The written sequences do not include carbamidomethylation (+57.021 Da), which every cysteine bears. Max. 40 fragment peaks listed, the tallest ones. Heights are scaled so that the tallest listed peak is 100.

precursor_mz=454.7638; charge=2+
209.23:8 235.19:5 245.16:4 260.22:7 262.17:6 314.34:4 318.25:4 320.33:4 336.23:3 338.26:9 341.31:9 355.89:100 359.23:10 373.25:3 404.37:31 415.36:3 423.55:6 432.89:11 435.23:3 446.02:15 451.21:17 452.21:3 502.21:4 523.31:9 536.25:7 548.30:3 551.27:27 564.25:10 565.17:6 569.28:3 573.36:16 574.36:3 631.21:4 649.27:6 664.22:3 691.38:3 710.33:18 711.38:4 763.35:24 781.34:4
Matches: {"TPHAEILK": 0.99}
Mods: none
Chemical formula: C41H69N11O12
Error: +0.4 ppm
Bond coverage: 6 of 7
Source protein: Methionine-binding lipoprotein MetQ (metQ, O32167)
Residues the ladder does not order: L7-K8
Assignments:
209.23 8 n/a
235.19 5 n/a
245.16 4 n/a
260.22 7 y2+
262.17 6 n/a
314.34 4 n/a
318.25 4 b3-H2O+
320.33 4 n/a
336.23 3 b3+
338.26 9 n/a
341.31 9 n/a
355.89 100 y6++
359.23 10 n/a
373.25 3 y3+
404.37 31 y7++
415.36 3 n/a
423.55 6 n/a
432.89 11 n/a
435.23 3 n/a
446.02 15 parent-H2O++
451.21 17 n/a
452.21 3 n/a
502.21 4 y4+
523.31 9 n/a
536.25 7 b5+
548.30 3 n/a
551.27 27 n/a
564.25 10 n/a
565.17 6 n/a
569.28 3 n/a
573.36 16 y5+
574.36 3 y5+ M+1
631.21 4 b6-H2O+
649.27 6 b6+
664.22 3 n/a
691.38 3 n/a
710.33 18 y6+
711.38 4 y6+ M+1
763.35 24 n/a
781.34 4 n/a

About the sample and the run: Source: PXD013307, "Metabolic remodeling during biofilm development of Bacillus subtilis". In terms of species, the sample is from Bacillus subtilis subsp. subtilis NCIB 3610 = ATCC 6051 = DSM 10. Experimental condition: strain: NCIB 3610; material: pellicle biofilm cells; time: 32 h. Enzyme: trypsin. Frag. method: HCD. Expect fragment mass errors of up to 0.5 m/z.